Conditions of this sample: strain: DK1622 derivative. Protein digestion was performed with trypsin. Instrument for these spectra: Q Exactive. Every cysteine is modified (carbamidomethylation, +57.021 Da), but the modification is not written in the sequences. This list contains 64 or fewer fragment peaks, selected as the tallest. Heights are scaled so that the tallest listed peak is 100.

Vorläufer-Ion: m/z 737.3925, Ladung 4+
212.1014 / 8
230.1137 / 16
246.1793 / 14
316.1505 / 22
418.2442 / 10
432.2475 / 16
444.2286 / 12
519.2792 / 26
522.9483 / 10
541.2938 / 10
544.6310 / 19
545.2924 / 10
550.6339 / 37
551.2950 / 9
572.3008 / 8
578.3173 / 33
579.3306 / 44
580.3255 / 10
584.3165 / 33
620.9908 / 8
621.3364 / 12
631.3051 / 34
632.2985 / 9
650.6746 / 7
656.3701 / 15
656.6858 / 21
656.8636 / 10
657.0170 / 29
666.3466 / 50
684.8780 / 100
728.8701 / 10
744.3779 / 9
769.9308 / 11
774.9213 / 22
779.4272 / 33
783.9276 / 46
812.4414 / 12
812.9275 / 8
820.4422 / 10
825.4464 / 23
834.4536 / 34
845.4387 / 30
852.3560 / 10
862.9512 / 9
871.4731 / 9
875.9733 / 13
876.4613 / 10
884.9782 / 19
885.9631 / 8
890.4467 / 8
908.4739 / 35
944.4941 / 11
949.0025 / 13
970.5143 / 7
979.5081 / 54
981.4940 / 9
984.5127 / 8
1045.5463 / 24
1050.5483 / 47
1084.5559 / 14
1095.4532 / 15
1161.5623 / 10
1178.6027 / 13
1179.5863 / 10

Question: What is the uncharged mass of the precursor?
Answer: The value is 2945.541 Da, the product of (m/z − 1.00728) and 4.

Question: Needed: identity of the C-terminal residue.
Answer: That is lysine (K).

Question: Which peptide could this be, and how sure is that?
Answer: GRTPVPARPPGAPGGPTTTQAAELFSGEVK (prob. 0.99)

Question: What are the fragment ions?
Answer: 246.1793 y2, 432.2475 y4, 519.2792 y5, 666.3466 y6, 779.4272 y7, 908.4739 y8, 979.5081 y9, 1050.5483 y10, 1178.6027 y11, 418.2442 b8²⁺, 579.3306 b12²⁺, 656.3701 b14²⁺, 684.8780 b15²⁺, 783.9276 b17²⁺, 522.9483 b17³⁺, 834.4536 b18²⁺, 884.9782 b19²⁺, 949.0025 b20²⁺, 984.5127 b21²⁺, 656.6858 b21³⁺, 1084.5559 b23²⁺, 890.4467 y8-H2O, 1161.5623 y11-NH3, 774.9213 b17-H2O²⁺, 825.4464 b18-H2O²⁺, 875.9733 b19-H2O²⁺, 876.4613 b19-NH3²⁺, 212.1014 PGG internal, 230.1137 TQ internal, 657.0170 b21³⁺ isotope

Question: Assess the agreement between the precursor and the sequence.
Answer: Error +1.7 ppm vs. calculated m/z 737.3913.

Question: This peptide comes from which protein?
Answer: General secretion pathway protein D (gspD, Q1D9E0), residues 369 to 398.

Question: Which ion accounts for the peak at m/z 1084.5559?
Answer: It is b23²⁺ at m/z 1084.5559: the first 23 residues (GRTPVPARPPGAPGGPTTTQAAE), charge 2+.

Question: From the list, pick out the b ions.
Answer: b8, b12, b14, b15, b17, b18, b19, b20, b21 and b23.